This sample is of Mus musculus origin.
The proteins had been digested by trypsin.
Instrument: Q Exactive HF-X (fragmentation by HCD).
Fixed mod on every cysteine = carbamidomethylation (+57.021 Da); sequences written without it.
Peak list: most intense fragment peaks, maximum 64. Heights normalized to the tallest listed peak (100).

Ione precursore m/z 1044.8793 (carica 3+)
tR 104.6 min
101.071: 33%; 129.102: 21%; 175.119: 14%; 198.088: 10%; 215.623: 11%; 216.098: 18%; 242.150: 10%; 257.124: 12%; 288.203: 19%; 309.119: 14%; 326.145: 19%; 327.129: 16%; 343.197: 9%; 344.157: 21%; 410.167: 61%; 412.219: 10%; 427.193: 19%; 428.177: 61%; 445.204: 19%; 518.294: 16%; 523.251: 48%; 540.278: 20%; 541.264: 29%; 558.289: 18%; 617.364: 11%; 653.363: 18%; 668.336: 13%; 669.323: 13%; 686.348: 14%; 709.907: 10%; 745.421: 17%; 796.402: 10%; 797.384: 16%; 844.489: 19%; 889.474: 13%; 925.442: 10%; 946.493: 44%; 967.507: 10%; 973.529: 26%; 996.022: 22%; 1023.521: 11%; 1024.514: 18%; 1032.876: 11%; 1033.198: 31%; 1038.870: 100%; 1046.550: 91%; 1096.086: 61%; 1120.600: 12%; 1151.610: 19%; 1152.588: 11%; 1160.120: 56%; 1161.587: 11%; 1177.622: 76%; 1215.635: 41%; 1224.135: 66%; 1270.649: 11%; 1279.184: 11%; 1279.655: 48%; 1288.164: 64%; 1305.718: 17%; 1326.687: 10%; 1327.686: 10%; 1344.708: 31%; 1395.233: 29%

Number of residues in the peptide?
27 residues.

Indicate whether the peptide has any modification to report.
No, none.

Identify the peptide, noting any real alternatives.
QSQTLQQQVTVNTEELKGFEVQVTELR [near certain, 99%]

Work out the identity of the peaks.
  175.119 y1
  288.203 y2
  518.294 y4
  617.364 y5
  745.421 y6
  844.489 y7
  973.529 y8
  1120.600 y9
  1177.622 y10
  1305.718 y11
  653.363 y11++
  709.907 y12++
  889.474 y15++
  946.493 y16++
  996.022 y17++
  1046.550 y18++
  1096.086 y19++
  1160.120 y20++
  1224.135 y21++
  1288.164 y22++
  1344.708 y23++
  1395.233 y24++
  216.098 b2
  344.157 b3
  445.204 b4
  558.289 b5
  686.348 b6
  1151.610 y20-NH3++
  1215.635 y21-NH3++
  1279.655 y22-NH3++
  198.088 b2-H2O
  326.145 b3-H2O
  327.129 b3-NH3
  427.193 b4-H2O
  428.177 b4-NH3
  540.278 b5-H2O
  541.264 b5-NH3
  668.336 b6-H2O
  669.323 b6-NH3
  796.402 b7-H2O
  797.384 b7-NH3
  925.442 b8-NH3
  1023.521 b9-H2O
  1024.514 b9-NH3
  101.071 a1
  1038.870 prec-H2O+++
  242.150 int(LQ)
  257.124 int(QQ)
  343.197 int(QTL)

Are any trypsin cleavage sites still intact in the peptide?
It contains 1, located after K17.